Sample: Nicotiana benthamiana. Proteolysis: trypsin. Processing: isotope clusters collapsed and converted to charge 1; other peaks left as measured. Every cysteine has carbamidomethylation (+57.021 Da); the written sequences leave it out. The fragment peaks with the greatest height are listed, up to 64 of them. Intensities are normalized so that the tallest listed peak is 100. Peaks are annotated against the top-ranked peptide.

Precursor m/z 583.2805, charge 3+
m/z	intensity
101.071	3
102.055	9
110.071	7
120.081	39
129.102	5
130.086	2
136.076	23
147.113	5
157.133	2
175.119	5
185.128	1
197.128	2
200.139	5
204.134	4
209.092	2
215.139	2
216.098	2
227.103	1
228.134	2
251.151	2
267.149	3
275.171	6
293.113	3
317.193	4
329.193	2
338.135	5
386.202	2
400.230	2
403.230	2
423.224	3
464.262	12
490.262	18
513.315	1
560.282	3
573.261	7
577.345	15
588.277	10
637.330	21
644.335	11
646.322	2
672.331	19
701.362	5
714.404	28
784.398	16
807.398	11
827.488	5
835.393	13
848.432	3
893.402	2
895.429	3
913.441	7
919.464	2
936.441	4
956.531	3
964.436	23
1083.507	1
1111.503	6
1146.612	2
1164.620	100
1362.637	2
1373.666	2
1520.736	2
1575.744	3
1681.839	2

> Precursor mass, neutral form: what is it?
The expression (m/z − 1.00728) × 3 evaluates to 1746.820 Da.

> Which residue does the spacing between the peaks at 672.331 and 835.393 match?
The step is 163.062; tyrosine (Y) has residue mass 163.063 and matches it.

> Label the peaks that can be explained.
101.071 is imm Q, 102.055 is imm E, 120.081 is imm F, 129.102 is y1-H2O, 130.086 is y1-NH3, 136.076 is imm Y, 147.113 is y1, 204.134 is y2, 216.098 is int SQ, 275.171 is y3, 293.113 is int YE, 386.202 is y4-NH3, 403.230 is y4, 490.262 is y5, 573.261 is b5, 637.330 is y6, 644.335 is a6, 672.331 is b6, 784.398 is y7, 807.398 is a7, 835.393 is b7, 895.429 is y8-H2O, 913.441 is y8, 936.441 is a8, 964.436 is b8, 1083.507 is a9, 1111.503 is b9, 1575.744 is y13

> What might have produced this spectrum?
ATERDVYEFFSQAGK
Chance of being right: 99%

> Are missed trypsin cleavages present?
No cut occurred after R4, so the count is 1.

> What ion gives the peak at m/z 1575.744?
The signal at m/z 1575.744 corresponds to y13, namely the last 13 residues (ERDVYEFFSQAGK), charge 1+.

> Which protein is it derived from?
RNA-binding protein 39 (LOC104224912, A0A1U7W8I2, Nicotiana sylvestris), residues 225 to 239; the same sequence is also encoded elsewhere (other genes: 2).

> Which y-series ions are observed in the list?
y1, y2, y3, y4, y5, y6, y7, y8 and y13.